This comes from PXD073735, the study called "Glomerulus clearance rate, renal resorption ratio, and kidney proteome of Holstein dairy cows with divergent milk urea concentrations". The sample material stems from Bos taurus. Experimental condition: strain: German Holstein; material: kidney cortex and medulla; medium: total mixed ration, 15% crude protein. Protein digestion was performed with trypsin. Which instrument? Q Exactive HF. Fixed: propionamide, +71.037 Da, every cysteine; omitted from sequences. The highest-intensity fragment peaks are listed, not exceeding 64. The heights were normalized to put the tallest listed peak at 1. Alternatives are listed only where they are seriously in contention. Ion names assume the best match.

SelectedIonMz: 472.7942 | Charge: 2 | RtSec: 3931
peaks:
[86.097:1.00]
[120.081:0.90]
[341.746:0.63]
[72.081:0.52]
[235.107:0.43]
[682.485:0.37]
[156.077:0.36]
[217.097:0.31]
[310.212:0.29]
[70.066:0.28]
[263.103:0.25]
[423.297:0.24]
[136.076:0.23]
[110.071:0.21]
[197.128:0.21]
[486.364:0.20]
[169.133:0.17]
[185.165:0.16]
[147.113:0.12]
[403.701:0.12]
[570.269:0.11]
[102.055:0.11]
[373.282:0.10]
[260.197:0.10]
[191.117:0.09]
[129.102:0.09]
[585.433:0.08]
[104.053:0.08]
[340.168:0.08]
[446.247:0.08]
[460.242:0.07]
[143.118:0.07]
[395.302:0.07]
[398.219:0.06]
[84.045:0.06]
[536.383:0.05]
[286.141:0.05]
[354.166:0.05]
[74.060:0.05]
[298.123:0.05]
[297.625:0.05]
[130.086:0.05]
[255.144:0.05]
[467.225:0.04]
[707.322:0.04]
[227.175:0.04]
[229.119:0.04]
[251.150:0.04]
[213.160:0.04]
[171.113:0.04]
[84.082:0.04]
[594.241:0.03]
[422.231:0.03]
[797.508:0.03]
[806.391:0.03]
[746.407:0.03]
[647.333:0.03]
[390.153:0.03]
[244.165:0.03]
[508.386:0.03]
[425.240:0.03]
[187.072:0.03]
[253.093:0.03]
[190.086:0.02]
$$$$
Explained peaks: [(147.11, "y1 +K"), (260.20, "y2 +L"), (373.28, "y3 +I"), (486.36, "y4 +I"), (585.43, "y5 +V"), (682.49, "y6 +P"), (341.75, "y6^2+"), (797.51, "y7 +D"), (263.10, "b2 +FD"), (129.10, "y1-H2O"), (130.09, "y1-NH3"), (235.11, "a2"), (169.13, "internal-PV-CO"), (185.17, "internal-VI-CO"), (197.13, "internal-PV"), (213.16, "internal-VI"), (227.18, "internal-II"), (310.21, "internal-PVI"), (423.30, "internal-PVII"), (425.24, "internal-DPVI"), (536.38, "internal-PVIIL"), (70.07, "P immonium"), (72.08, "V immonium"), (84.08, "K-NH3 immonium"), (86.10, "L/I immonium"), (120.08, "F immonium")]
Rank 1: FDPVIILK (confident, 99%)
Modified residues: none | Molecular formula: C47H77N9O11 | Calculated mass: 943.5743 Da | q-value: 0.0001 | Precursor neutral mass: 943.574 Da | Order not fixed by the main ion series: none